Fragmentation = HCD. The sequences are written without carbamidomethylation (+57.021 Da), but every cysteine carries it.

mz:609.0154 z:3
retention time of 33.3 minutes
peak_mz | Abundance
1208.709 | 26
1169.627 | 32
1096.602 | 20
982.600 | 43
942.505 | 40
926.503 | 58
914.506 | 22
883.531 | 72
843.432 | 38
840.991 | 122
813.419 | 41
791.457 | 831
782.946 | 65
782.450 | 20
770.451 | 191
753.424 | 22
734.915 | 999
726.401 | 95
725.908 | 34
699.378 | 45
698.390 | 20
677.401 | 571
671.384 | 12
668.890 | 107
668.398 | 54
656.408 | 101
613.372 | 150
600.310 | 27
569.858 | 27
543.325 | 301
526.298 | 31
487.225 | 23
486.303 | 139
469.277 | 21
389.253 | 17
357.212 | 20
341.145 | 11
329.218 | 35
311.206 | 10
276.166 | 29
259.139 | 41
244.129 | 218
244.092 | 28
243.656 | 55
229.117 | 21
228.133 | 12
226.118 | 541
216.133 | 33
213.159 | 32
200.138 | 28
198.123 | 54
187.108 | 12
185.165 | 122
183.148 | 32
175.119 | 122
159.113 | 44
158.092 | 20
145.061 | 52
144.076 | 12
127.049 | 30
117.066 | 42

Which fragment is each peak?
175.12 (y1 +R), 276.17 (y2 +T), 389.25 (y3 +I), 486.30 (y4 +P), 243.66 (y4²⁺), 543.33 (y5 +G), 656.41 (y6 +L), 770.45 (y7 +N), 883.53 (y8 +L), 982.60 (y9 +V), 569.86 (y10²⁺ +R), 613.37 (y11²⁺ +S), 677.40 (y12²⁺ +Q), 734.92 (y13²⁺ +D), 791.46 (y14²⁺ +I), 840.99 (y15²⁺ +V), 145.06 (b2 +GS), 244.13 (b3 +V), 357.21 (b4 +I), 843.43 (b8), 942.51 (b9 +V), 1169.63 (b11 +LN), 158.09 (y1-NH3), 259.14 (y2-NH3), 469.28 (y4-NH3), 526.30 (y5-NH3), 753.42 (y7-NH3), 1208.71 (y11-NH3), 668.40 (y12-H2O²⁺), 668.89 (y12-NH3²⁺), 725.91 (y13-H2O²⁺), 726.40 (y13-NH3²⁺), 782.45 (y14-H2O²⁺), 782.95 (y14-NH3²⁺), 127.05 (b2-H2O), 226.12 (b3-H2O), 117.07 (a2), 216.13 (a3), 329.22 (a4), 914.51 (a9), 159.11 (internal SV-CO), 185.17 (internal VI-CO), 187.11 (internal SV), 200.14 (internal LN-CO), 213.16 (internal VI), 228.13 (internal LN), 229.12 (internal ID), 244.09 (internal DQ), 487.23 (internal DQSR)

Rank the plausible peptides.
#1 GSVIDQSRVLNLGPITR 0.99

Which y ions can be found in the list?
y1, y2, y3, y4, y5, y6, y7, y8, y9, y10, y11, y12, y13, y14 and y15.